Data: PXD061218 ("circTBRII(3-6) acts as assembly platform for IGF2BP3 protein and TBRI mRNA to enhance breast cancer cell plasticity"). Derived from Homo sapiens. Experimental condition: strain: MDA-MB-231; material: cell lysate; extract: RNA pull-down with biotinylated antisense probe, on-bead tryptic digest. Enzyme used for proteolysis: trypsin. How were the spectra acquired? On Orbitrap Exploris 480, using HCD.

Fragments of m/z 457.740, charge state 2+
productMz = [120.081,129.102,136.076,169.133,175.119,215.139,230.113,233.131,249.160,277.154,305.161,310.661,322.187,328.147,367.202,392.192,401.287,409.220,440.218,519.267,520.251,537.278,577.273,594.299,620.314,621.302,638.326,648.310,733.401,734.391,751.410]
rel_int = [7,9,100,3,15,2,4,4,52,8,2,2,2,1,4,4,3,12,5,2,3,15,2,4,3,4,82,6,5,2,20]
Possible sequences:
* YLTQSFR (99%)
Modified residues: none
Intensity explained: 90%
Protein's organism: Homo sapiens
Neutral mass: 913.465 Da
Order taken from the database: none
Fragment assignments: 175.119: y1 +R; 322.187: y2 +F; 409.220: y3 +S; 537.278: y4 +Q; 638.326: y5 +T; 751.410: y6 +L; 277.154: b2 +YL; 305.161: y2-NH3; 392.192: y3-NH3; 519.267: y4-H2O; 520.251: y4-NH3; 620.314: y5-H2O; 621.302: y5-NH3; 310.661: y5-H2O²⁺; 733.401: y6-H2O; 367.202: y6-H2O²⁺; 249.160: a2; 215.139: int. LT; 230.113: int. TQ; 120.081: imm(F); 136.076: imm(Y)